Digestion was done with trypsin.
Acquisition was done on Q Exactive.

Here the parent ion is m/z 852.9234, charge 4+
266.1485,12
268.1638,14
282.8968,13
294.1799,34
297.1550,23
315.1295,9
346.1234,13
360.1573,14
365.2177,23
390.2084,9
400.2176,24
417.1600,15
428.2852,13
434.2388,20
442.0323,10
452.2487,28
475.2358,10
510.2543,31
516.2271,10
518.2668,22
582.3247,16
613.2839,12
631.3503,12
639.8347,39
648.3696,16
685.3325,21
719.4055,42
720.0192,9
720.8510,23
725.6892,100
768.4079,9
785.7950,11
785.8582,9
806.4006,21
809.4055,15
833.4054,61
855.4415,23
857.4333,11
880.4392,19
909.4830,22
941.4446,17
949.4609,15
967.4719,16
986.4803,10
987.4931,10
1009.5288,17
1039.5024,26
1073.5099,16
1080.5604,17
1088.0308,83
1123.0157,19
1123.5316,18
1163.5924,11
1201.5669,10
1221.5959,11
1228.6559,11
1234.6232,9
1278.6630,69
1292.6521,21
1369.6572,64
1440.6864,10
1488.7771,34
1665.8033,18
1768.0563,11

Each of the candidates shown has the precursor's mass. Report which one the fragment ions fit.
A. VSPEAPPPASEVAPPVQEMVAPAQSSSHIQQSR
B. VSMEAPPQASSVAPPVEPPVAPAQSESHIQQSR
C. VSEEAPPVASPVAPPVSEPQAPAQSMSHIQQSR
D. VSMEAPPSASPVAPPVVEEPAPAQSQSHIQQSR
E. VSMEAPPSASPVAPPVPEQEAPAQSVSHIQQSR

VSEEAPPVASPVAPPVSEPQAPAQSMSHIQQSR, listed as C.

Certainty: near certain, 99%
Fragment assignments:
* 266.1485 = int APP
* 268.1638 = int PVA
* 294.1799 = int PPV
* 297.1550 = int PQA
* 346.1234 = int SEE
* 365.2177 = int APPV
* 390.2084 = y3
* 417.1600 = int SEEA
* 452.2487 = int PPVAS
* 510.2543 = int PPVSE
* 516.2271 = b5
* 518.2668 = y4
* 613.2839 = b6
* 631.3503 = y5
* 685.3325 = y12++
* 720.8510 = y13++
* 725.6892 = y20+++
* 768.4079 = y6
* 806.4006 = y31++++
* 809.4055 = b8
* 833.4054 = y15++
* 855.4415 = y7
* 880.4392 = b9
* 941.4446 = y17++
* 949.4609 = b10-H2O
* 967.4719 = b10
* 986.4803 = y8
* 1039.5024 = y19++
* 1073.5099 = y9
* 1088.0308 = y20++
* 1163.5924 = b12
* 1201.5669 = y10
* 1234.6232 = b13
* 1369.6572 = y12
* 1440.6864 = y13
* 1665.8033 = y15